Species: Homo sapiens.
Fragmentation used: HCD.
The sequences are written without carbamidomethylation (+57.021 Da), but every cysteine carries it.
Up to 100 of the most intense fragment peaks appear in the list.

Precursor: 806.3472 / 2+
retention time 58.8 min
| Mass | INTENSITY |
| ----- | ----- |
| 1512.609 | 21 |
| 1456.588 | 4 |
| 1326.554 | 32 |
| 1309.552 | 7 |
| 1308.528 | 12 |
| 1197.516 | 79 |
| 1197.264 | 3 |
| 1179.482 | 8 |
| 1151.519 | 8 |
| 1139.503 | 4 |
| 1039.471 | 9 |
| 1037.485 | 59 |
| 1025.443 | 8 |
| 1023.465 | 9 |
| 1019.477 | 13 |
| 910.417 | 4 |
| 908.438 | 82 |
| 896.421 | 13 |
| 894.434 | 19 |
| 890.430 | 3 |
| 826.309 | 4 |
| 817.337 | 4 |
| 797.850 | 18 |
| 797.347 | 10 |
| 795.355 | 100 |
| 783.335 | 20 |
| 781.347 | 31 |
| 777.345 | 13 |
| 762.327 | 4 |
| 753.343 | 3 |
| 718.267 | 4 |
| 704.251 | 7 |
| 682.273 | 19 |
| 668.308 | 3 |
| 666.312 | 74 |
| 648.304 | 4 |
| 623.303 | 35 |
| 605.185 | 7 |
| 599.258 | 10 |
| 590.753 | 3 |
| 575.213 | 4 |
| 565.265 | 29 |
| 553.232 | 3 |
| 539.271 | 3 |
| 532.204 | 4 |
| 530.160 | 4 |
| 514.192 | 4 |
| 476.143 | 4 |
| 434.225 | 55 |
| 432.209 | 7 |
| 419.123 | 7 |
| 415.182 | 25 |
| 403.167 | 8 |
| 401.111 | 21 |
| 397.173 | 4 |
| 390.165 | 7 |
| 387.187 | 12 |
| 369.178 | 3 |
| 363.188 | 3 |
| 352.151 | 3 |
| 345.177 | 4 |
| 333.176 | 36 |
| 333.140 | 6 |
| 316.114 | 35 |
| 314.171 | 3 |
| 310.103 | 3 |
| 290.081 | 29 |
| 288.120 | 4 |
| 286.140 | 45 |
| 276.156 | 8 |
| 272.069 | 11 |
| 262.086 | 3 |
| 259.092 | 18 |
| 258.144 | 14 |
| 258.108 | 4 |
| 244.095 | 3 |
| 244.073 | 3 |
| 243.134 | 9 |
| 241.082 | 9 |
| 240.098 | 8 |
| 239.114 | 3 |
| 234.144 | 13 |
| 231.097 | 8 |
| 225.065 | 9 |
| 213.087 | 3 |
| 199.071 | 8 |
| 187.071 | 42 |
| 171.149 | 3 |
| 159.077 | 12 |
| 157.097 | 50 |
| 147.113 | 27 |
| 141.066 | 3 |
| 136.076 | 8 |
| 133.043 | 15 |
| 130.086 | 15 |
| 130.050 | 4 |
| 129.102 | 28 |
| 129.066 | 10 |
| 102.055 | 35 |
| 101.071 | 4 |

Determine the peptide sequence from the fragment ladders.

Precursor (2+) at m/z 806.3472: neutral mass 1610.680 Da.

The y ions, taken from the C-terminus, build up from water plus a proton (19.018):
y1 147.113: +128.095 = K
y2 276.156: +129.043 = E
y3 333.176: +57.020 = G
y4 434.225: +101.049 = T
y5 565.265: +131.040 = M
y6 666.312: +101.047 = T
y7 795.355: +129.043 = E
y8 908.438: +113.083 = L/I
y9 1037.485: +129.047 = E
y10 1197.516: +160.031 = C(+57.02)
y11 1326.554: +129.038 = E
y13 1512.609: +186.055 = possibly A + D, or E + G (order not shown)
From the end of the y ladder to the whole peptide (MH+): 99.08 = V

With a proton (1.007) as the starting point, the b ladder from the N-terminus reads:
b 157.097: +156.090 = possibly R, or G + V (order not shown)
b 286.140: +129.043 = E
b 415.182: +129.042 = E
b 575.213: +160.031 = C(+57.02)
b 704.251: +129.038 = E
b 817.337: +113.086 = L/I

From b 157.097, y 1512.609 and the neutral mass: 57.01 = G

Record: peptide VGEECELETMTGEK, matched; mass 1610.680 Da, calculated. The mass differences alone cannot distinguish L from I.

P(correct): 0.99
Peak labels: 795.355: y7; 908.438: y8; 1197.516: y10; 666.312: y6; 1037.485: y9; 434.225: y4; 157.097: b2; 286.140: b3; 187.071: internal-GE; 333.176: y3; 102.055: E immonium; 316.114: internal-GEE; 1326.554: y11; 565.265: y5; 290.081: internal-EC; 129.102: a2; 147.113: y1; 415.182: b4; 401.111: internal-EEC-H2O; 1512.609: y13; 259.092: internal-EE; 797.850: p-H2O^2+ 13C; 133.043: C(cam) immonium; 130.086: y1-NH3; 258.144: a3; 777.345: y7-H2O; 1019.477: y9-H2O; 387.187: a4; 159.077: internal-TG; 272.069: internal-EC-H2O; 599.258: y10^2+; 797.347: p-H2O^2+; 241.082: internal-EE-H2O; 243.134: internal-EL; 403.167: internal-CEL; 231.097: internal-ET; 276.156: y2; 704.251: b6; 419.123: internal-EEC; 288.120: internal-TGE; 397.173: b4-H2O; 532.204: internal-ECEL; 476.143: internal-GEEC; 817.337: b7; 575.213: b5; 648.304: y6-H2O; 890.430: y8-H2O; 213.087: internal-ET-H2O; 262.086: internal-EC-CO; 141.066: internal-TG-H2O
Further peaks fit a co-eluting peptide: NETHAEVLEQQNELCPYESK (3+), giving 234.144: y2; 244.095: b2; 363.188: y3; 553.232: b5; 623.303: y5; 781.347: b7; 783.335: y6; 894.434: b8; 896.421: y7; 1139.503: y9